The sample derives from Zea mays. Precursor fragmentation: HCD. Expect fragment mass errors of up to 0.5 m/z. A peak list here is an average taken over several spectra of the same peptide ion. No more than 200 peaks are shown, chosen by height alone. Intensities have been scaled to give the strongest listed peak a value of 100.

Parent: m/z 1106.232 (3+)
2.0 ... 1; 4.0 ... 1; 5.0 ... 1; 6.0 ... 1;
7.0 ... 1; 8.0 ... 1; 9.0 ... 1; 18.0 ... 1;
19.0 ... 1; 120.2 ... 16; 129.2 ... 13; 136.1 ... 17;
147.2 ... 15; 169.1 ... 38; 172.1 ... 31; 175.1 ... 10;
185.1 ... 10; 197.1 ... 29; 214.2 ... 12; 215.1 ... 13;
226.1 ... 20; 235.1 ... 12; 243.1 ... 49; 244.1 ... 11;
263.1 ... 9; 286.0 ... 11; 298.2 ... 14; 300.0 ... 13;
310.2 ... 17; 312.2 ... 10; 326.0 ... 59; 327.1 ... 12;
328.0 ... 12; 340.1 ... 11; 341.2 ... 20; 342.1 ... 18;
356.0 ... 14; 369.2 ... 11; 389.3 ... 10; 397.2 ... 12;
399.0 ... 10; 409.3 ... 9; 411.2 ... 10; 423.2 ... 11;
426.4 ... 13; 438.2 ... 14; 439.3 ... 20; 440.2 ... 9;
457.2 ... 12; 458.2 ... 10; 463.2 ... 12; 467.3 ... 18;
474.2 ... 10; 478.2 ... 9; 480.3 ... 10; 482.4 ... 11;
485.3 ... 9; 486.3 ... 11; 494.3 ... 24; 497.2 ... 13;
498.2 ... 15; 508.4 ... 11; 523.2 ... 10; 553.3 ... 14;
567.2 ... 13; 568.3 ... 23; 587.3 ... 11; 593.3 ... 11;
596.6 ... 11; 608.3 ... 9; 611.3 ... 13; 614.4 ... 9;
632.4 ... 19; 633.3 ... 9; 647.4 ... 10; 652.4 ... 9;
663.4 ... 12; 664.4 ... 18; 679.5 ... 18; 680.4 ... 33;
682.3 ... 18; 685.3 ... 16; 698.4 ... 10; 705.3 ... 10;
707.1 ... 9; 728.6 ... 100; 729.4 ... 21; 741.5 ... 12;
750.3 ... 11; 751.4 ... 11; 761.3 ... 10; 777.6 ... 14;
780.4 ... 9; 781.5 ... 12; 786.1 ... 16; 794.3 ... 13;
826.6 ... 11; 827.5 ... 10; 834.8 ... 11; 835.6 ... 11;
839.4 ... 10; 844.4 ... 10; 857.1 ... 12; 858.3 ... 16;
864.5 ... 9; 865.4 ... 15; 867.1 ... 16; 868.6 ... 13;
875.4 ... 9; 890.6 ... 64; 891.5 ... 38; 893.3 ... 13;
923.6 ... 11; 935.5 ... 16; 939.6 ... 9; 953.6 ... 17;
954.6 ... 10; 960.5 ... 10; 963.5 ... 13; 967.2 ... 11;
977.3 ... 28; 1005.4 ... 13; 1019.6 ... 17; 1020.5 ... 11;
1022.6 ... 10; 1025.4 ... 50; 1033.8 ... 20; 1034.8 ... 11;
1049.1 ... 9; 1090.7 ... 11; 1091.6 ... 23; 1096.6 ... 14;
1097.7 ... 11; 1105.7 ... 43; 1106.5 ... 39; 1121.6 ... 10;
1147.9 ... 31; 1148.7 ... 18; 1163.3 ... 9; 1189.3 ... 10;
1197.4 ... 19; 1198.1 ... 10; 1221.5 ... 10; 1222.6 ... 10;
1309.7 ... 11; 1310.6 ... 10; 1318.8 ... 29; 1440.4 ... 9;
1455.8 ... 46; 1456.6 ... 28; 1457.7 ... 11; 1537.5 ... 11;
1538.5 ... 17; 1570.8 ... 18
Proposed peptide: NGAPVEINQVLNN(+0.98)GLLVDPHDQNAIADALYK 0.80; or NGAPVEINQVLN(+0.98)NGLLVDPHDQNAIADALYK 0.15
Identified fragments (first sequence): y13^2 = 728.6 | b3 = 243.1 | y13 = 1455.8 | y6 = 680.4 | b2 = 172.1 | y21^2 = 1147.9 | y24^2 = 1318.8 | y18^2 = 977.3 | y13 M+1 = 1456.6 | y4 = 494.3 | y20^2 = 1091.6 | b6 = 568.3 | b5 = 439.3 | b3-NH3 = 226.1 | y14 = 1570.8 | b7-NH3 = 664.4 | imm Y = 136.1 | y2 = 310.2 | y1 = 147.2 | a3 = 215.1 | b7-H2O or y6-NH3 = 663.4 | y3 = 423.2 | y15^2 = 835.6 | b4 = 340.1 | y11 = 1221.5 | y9-H2O or y26^3 = 960.5 | a4 = 312.2 | b10 = 1022.6 | y8 = 864.5